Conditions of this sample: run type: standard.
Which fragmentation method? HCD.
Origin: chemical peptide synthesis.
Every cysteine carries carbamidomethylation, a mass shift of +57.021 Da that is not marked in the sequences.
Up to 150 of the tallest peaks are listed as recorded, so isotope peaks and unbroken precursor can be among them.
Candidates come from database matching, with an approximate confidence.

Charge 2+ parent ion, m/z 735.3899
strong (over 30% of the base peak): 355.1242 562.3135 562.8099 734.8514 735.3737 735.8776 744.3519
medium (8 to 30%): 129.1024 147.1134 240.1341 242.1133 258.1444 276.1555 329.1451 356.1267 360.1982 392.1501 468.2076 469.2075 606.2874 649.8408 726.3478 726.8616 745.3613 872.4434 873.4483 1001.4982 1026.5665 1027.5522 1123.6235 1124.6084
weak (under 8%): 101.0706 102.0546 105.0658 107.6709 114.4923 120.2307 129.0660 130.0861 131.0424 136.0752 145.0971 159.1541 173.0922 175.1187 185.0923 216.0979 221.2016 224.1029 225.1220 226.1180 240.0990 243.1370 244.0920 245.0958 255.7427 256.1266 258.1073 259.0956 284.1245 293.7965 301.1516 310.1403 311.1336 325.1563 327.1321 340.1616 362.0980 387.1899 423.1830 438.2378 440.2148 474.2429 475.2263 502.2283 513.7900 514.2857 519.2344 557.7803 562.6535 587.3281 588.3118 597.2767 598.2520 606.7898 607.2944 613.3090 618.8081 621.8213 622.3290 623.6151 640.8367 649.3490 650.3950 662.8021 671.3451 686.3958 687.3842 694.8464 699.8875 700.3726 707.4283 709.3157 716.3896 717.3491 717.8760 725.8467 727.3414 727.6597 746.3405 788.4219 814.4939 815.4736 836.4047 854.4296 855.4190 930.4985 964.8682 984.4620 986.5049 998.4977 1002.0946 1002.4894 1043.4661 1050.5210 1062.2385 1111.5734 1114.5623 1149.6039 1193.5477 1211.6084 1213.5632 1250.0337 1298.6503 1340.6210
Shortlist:
* ATSSPPDKVLNGQR (confidence 0.99)
Monoisotopic mass: 1468.7634 Da | Intensity explained: 13% | Residues whose order the peaks leave open: A1-T2, P6-D7, G12-Q13
Annotation: Q immonium = 101.0706, a_2 = 145.0971, b_2 = 173.0922, y_1 = 175.1187, b_3-18 = 242.1133, b_4-18 = 329.1451, y_3 = 360.1982, y_4 = 474.2429, y_9(2+) = 513.7900, y_10(2+) = 562.3135, y_5 = 587.3281, y_12-17(2+) = 640.8367, y_12(2+) = 649.3490, y_6 = 686.3958, y_7 = 814.4939, y_9 = 1026.5665, y_10 = 1123.6235, b_12-18 = 1149.6039